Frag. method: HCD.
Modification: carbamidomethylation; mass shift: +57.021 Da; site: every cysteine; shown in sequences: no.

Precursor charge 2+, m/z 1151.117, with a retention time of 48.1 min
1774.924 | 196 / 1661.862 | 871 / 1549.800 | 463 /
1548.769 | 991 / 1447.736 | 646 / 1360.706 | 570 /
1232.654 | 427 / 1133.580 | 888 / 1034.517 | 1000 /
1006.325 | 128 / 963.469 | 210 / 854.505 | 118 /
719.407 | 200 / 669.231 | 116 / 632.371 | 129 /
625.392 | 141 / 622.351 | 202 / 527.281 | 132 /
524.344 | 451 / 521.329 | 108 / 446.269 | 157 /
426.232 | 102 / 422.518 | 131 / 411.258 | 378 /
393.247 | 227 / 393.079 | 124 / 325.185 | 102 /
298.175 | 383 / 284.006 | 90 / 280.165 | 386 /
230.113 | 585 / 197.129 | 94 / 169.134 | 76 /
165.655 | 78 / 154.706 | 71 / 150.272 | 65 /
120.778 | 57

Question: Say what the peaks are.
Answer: int. PV-CO = 169.134, int. PV = 197.129, b2 = 230.113, int. PVT-H2O = 280.165, int. PVT = 298.175, int. QPV = 325.185, int. PVTI = 411.258, b4 = 426.232, y4 = 446.269, int. PVTII = 524.344, b5 = 527.281, b6-H2O = 622.351, int. PVTIIT = 625.392, y6 = 632.371, y7 = 719.407, b8 = 854.505, y9 = 963.469, y10 = 1034.517, y11 = 1133.580, y12 = 1232.654, y14 = 1360.706, y15 = 1447.736, y16 = 1548.769, y17 = 1661.862, y18 = 1774.924

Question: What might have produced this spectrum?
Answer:
  TQPVTIITSGAVVAEDSSVASLR [secure, 99%]

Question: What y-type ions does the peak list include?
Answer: y4, y6, y7, y9, y10, y11, y12, y14, y15, y16, y17 and y18.

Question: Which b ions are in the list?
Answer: b2, b4, b5 and b8.

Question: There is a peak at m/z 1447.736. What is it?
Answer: m/z 1447.736, ion y15, the last 15 residues (SGAVVAEDSSVASLR), charge 1+.